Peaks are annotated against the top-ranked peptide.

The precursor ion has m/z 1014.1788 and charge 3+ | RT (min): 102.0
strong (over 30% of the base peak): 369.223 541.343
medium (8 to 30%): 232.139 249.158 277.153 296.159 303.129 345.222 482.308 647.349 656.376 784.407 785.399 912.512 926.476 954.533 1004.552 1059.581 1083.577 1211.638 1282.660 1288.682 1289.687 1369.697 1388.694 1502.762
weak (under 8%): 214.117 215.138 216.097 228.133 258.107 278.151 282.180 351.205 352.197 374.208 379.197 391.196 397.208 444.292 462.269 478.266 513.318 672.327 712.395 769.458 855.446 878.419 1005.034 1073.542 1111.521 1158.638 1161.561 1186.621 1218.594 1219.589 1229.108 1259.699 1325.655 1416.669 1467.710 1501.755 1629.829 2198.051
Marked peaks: 232.139 is y2 | 345.222 is y3 | 444.292 is y4 | 541.343 is y5 | 656.376 is y6 | 769.458 is y7 | 954.533 is y9 | 1083.577 is y10 | 1211.638 is y11 | 1282.660 is y12 | 1005.034 is y18++ | 1229.108 is y22++ | 1369.697 is y25++ | 303.129 is b3 | 1416.669 is b13 | 282.180 is internal PAL | 397.208 is internal PALD
Candidate: SNTPALDEFGRDLTQLAQEGQLDPVIGR 99%
Theoretical neutral mass: 3039.5261 Da
Backbone bonds with an ion: 14 of 27
From protein: Negative regulator of genetic competence ClpC/MecB (clpC, A0A0K2GD33)
Order not shown by the fragments: S1-T3, P4-L6, D7-G10, R11-L13, T14-L16, G20-Q21, G27-R28
Probably mixed in: IYVGGLPYSTTEQQLSDLFAAHGSVASAR (3+, m/z 1013.51): 277.153 is b2 | 647.349 is y7 | 784.407 is y8 | 926.476 is y10 | 1073.542 is y11 | 1186.621 is y12 | 1388.694 is y14 | 1629.829 is y16

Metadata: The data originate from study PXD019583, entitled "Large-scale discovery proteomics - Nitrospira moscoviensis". This one is from Nitrospira moscoviensis. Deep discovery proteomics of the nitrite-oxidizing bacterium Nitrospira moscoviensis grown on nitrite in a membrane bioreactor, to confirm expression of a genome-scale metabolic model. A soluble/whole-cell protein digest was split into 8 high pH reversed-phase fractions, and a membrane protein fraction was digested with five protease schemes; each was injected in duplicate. Recorded for this sample: run type: fraction series; strain: M-1; genome: NZ_CP011801.1; material: cells; medium: NOB mineral salts medium with nitrite; setting: membrane bioreactor, steady state; extract: soluble protein fraction, high pH reversed-phase fractionated; fraction: high pH fraction 6. Proteins were cut into peptides with trypsin. Data acquired on Q Exactive.